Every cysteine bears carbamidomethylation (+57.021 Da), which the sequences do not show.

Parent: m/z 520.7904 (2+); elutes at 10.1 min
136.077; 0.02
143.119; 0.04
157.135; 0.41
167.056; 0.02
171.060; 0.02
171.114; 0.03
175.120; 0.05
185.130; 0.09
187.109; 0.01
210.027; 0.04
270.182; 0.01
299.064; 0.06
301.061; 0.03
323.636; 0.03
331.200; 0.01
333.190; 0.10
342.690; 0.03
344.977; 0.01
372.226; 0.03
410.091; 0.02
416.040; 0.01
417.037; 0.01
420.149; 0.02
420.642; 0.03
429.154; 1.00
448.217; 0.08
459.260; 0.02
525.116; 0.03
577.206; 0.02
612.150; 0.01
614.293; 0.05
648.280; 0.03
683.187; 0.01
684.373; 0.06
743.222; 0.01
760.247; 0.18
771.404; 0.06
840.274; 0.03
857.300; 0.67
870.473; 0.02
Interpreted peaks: a2 at 143.12 | b2 at 171.11 | b3 at 270.18 | y6(2+) at 342.69 | y3 at 372.23 | y4 at 459.26 | y6 at 684.37 | y7 at 771.40 | y8 at 870.47
Shortlist:
  GLVSPQSPQK: 90%
Modifications: none
Molecular formula: C45H77N13O15
Theoretical neutral mass: 1039.5662 Da
Intensity explained: 9%
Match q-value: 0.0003
Protein: B-cell lymphoma 6 protein (BCL6, P41182)
Location: 327-336
Species: Homo sapiens
Observed mass: 1039.566 Da
Residues whose order the peaks leave open: G1-L2, P5-Q6, P8-K10

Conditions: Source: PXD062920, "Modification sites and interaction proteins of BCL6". The material is from Homo sapiens. BCL6 immunoprecipitation, gel band excision, in-gel trypsin digestion; LC-MS/MS on Orbitrap Fusion Lumos. Sample conditions: material: BCL6 immunocomplex gel band; extract: BCL6 immunoprecipitation, in-gel trypsin digest; treatment: bait: BCL6. Peptides were generated by digestion with trypsin. Instrument: Orbitrap Fusion Lumos; fragmentation: HCD.